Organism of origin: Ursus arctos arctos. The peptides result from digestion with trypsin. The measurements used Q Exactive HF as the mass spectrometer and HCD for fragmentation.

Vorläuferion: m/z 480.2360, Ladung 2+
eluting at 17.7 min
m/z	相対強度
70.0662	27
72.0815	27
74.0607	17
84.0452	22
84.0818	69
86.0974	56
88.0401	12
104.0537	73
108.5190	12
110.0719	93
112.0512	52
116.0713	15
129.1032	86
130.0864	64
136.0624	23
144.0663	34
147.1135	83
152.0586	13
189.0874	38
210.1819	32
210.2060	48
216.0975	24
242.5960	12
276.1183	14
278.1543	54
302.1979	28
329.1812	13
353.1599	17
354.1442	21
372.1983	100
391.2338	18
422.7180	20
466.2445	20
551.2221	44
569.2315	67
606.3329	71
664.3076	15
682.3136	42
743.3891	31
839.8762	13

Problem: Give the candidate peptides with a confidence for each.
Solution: DTHSQIMK (near certain)

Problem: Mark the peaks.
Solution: y1 (147.11) | y2 (278.15) | y3 (391.23) | y5 (606.33) | y6 (743.39) | y6^2 (372.20) | y7^2 (422.72) | b3 (354.14) | b5 (569.23) | b6 (682.31) | y1-H2O (129.10) | y1-NH3 (130.09) | b5-H2O (551.22) | b5-H2O^2 (276.12) | b6-H2O (664.31) | a1 (88.04) | a2 (189.09) | internal SQ (216.10) | internal SQI (329.18) | internal HSQ (353.16) | internal HSQI (466.24) | Imm-T (74.06) | Imm-Q-NH3 (84.05) | Imm-K-NH3 (84.08) | Imm-L/I (86.10) | Imm-M (104.05) | Imm-H (110.07)

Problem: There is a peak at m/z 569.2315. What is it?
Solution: m/z 569.2315 is due to b5, that is, the first 5 residues (DTHSQ), charge 1+.

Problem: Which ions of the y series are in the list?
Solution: y1, y2, y3, y5, y6 and y7.